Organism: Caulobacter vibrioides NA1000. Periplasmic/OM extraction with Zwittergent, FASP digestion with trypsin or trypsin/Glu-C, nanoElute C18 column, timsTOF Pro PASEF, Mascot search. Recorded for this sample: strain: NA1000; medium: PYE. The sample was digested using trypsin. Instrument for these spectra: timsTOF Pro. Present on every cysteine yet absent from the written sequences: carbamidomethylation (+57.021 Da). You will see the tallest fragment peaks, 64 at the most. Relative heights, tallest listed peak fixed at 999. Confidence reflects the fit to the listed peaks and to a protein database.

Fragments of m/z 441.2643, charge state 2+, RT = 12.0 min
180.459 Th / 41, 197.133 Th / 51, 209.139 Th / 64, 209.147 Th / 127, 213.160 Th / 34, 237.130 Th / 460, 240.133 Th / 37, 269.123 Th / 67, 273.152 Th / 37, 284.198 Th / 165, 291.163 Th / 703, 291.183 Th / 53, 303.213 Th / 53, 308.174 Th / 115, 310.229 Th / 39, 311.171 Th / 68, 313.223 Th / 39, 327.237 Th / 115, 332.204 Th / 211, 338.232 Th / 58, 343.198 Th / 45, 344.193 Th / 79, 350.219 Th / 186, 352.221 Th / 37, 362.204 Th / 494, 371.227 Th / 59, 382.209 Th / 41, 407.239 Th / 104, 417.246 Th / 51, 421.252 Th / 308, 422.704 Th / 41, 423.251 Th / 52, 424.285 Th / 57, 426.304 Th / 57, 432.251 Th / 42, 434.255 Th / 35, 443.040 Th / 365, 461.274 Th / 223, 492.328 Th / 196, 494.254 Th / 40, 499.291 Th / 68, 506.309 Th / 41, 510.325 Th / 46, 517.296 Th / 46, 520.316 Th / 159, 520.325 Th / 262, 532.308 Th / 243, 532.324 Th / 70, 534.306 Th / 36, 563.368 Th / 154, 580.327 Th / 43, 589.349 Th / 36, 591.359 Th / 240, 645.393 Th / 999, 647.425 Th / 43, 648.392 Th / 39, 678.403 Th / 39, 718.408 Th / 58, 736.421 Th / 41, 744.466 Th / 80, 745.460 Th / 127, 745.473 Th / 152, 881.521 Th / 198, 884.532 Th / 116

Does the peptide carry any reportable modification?
None to report.

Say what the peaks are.
291.163 [y3 +SGK], 362.204 [y4 +A], 461.274 [y5 +V], 532.308 [y6 +A], 645.393 [y7 +I], 744.466 [y8 +V], 237.130 [b2 +HV], 350.219 [b3 +I], 421.252 [b4 +A], 520.325 [b5 +V], 591.359 [b6 +A], 678.403 [b7 +S], 273.152 [y3-H2O], 344.193 [y4-H2O], 332.204 [b3-H2O], 209.139 [a2], 492.328 [a5], 563.368 [a6], 432.251 [p-H2O++], 881.521 [p], 213.160 [int. VI], 284.198 [int. VIA]

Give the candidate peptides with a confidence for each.
HVIAVASGK
Conf.: confident, 99%

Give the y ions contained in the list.
y3, y4, y5, y6, y7 and y8.

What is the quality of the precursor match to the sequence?
The m/z calculates to 441.2638, so the error is +1.1 ppm.